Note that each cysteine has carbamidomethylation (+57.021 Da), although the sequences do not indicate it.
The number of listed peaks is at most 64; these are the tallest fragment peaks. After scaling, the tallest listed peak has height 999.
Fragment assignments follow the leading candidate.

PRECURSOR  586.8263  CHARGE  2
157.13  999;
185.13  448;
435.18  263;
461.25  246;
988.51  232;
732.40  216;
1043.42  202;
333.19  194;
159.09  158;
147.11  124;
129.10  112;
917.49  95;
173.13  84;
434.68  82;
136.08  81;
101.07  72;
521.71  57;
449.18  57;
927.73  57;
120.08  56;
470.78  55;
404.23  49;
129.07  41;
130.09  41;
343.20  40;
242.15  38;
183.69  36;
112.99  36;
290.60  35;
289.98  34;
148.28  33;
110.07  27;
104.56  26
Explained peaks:
- 101.07: Q immonium
- 129.07: int AG
- 129.10: y1-18
- 130.09: y1-17
- 147.11: y1
- 157.13: a2
- 159.09: W immonium
- 185.13: b2
- 242.15: int IAG
- 333.19: y2
- 343.20: int TIGA
- 404.23: y3
- 461.25: y4
- 732.40: y7
- 917.49: y9
- 988.51: y10
Sequence: AIAGQGTIGAWK
Certainty: very high
Formula: C53H85N15O15; Precursor mass error: +2.6 ppm; Bond coverage: 7 of 11; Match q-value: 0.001; Specificity: one end was not made by the enzyme

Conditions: Experimental condition: material: cell pellet. The digestion used trypsin. Data were collected on Q Exactive.